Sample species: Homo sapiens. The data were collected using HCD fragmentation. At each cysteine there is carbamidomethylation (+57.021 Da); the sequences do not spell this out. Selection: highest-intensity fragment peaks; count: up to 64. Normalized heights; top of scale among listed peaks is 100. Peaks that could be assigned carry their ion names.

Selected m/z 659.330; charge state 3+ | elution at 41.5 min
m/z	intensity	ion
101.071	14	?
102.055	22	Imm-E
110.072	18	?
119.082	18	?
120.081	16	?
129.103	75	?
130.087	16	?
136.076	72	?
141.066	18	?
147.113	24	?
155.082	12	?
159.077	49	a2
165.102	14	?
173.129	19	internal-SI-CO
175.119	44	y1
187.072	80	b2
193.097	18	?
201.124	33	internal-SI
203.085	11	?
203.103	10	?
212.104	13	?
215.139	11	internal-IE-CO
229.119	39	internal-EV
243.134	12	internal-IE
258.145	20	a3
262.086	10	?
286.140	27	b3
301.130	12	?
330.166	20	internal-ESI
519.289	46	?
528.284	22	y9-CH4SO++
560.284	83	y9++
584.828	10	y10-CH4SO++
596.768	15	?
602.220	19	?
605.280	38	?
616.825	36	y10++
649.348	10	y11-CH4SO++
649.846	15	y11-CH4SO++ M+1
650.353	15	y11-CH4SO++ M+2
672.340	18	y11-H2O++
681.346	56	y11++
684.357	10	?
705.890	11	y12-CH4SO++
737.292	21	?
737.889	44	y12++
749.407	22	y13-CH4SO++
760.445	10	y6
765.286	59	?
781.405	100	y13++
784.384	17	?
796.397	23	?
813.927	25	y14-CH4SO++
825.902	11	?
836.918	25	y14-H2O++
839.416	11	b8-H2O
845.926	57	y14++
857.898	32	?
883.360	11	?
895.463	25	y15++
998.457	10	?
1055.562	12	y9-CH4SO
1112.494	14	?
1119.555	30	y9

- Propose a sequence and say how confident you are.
  - GEVESIELPM[Oxidation]DNKTNKR: 0.99

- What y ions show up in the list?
  y1, y6, y9, y10, y11, y12, y13, y14 and y15.

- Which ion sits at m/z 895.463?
  Assignment for m/z 895.463: y15++, i.e. the last 15 residues (VESIELPMDNKTNKR), charge 2+.

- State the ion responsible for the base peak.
  m/z 781.405, ion y13++, the last 13 residues (SIELPMDNKTNKR), charge 2+.

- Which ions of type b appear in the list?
  b2 and b3.